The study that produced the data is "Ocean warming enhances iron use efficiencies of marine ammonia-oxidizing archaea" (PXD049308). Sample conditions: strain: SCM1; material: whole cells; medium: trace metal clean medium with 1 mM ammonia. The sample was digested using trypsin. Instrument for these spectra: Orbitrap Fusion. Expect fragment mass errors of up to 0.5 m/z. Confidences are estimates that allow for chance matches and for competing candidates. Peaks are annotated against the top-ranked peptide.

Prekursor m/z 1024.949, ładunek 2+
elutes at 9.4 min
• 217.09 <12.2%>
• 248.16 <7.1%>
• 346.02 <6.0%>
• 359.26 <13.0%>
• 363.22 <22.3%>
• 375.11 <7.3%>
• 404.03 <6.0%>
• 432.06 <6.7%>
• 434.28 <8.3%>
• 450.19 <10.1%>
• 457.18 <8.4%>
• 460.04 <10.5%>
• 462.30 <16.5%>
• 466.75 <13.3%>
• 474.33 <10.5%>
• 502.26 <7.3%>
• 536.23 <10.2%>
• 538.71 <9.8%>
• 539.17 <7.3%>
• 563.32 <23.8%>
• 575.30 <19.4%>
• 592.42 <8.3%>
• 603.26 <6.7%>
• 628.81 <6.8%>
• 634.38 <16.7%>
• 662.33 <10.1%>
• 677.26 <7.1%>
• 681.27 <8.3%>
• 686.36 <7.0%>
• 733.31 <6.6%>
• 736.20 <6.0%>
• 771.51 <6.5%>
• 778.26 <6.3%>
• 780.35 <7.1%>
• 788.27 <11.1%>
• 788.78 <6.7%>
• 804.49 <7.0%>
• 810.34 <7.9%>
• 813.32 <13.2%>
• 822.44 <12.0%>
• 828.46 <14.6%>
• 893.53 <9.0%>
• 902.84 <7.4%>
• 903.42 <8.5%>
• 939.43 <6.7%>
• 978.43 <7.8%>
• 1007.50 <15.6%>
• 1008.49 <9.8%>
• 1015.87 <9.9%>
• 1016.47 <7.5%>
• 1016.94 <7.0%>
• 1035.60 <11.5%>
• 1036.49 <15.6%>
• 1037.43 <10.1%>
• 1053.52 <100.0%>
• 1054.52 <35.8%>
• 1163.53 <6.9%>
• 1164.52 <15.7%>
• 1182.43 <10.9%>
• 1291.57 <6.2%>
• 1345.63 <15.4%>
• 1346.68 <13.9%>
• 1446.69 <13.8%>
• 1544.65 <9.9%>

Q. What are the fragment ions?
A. y5 (634.38), y6 +H (771.51), y7 +G (828.46), y9 +PQ (1053.52), y11 +YE (1345.63), y12 +T (1446.69), y15^2 +NDE (902.84), b3 +MLN (359.26), b4 +D (474.33), b5 +E (603.26), b13 (1544.65), y7-H2O (810.34), y8-NH3 (939.43), y9-H2O (1035.60), y9-NH3 (1036.49), y10-H2O (1164.52), b4-NH3 (457.18), b6-H2O (686.36), b8-H2O (978.43), a2 (217.09), a5 (575.30), prec-H2O^2 (1015.87), y9-NH3 isotope (1037.43), y9 isotope (1054.52), y11 isotope (1346.68)

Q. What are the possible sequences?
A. MLNDETYEPQGHEQTEK 99%